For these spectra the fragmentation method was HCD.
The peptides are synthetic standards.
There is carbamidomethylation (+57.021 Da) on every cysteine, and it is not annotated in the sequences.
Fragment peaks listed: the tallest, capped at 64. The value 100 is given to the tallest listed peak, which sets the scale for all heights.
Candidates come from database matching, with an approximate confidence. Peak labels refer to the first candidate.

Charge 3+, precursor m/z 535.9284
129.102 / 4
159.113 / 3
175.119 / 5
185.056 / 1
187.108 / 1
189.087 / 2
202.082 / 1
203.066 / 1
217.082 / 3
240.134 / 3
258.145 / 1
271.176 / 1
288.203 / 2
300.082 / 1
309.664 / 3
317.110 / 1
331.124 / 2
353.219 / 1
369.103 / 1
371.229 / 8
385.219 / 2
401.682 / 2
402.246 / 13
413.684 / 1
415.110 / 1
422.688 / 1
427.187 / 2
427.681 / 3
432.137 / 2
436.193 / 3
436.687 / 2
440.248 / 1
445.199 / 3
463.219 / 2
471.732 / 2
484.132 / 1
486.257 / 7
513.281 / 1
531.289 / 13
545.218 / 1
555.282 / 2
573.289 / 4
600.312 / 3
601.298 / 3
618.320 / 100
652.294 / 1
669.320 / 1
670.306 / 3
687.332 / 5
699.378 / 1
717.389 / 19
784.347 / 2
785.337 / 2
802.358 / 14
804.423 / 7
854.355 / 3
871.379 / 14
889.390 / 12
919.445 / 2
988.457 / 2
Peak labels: 175.119 y1 +R | 288.203 y2 +L | 402.246 y3 +N | 531.289 y4 +E | 618.320 y5 +S | 309.664 y5(2+) | 717.389 y6 +V | 804.423 y7 +S | 919.445 y8 +D | 258.145 b2 +KE | 371.229 b3 +I | 486.257 b4 +D | 573.289 b5 +S | 687.332 b6 +N | 802.358 b7 +D | 401.682 b7(2+) | 889.390 b8 +S | 445.199 b8(2+) | 988.457 b9 +V | 271.176 y2-NH3 | 385.219 y3-NH3 | 513.281 y4-H2O | 600.312 y5-H2O | 601.298 y5-NH3 | 699.378 y6-H2O | 240.134 b2-H2O | 353.219 b3-H2O | 555.282 b5-H2O | 669.320 b6-H2O | 670.306 b6-NH3 | 784.347 b7-H2O | 785.337 b7-NH3 | 871.379 b8-H2O | 436.193 b8-H2O(2+) | 436.687 b8-NH3(2+) | 159.113 internal SV-CO | 185.056 internal DS-H2O | 187.108 internal SV | 189.087 internal SE-CO | 202.082 internal SN | 203.066 internal DS | 217.082 internal SE | 317.110 internal DSN | 331.124 internal SEN | 432.137 internal DSND
Possible sequences:
1. KEIDSNDSVSENLR | high, 99%
Modifications: none
Chemical formula: C64H108N20O28
Monoisotopic mass: 1604.7642 Da
Precursor mass error: -0.5 ppm
Bonds covered: 12 of 13
Observed mass: 1604.763 Da
Residues the ladder does not order: K1-E2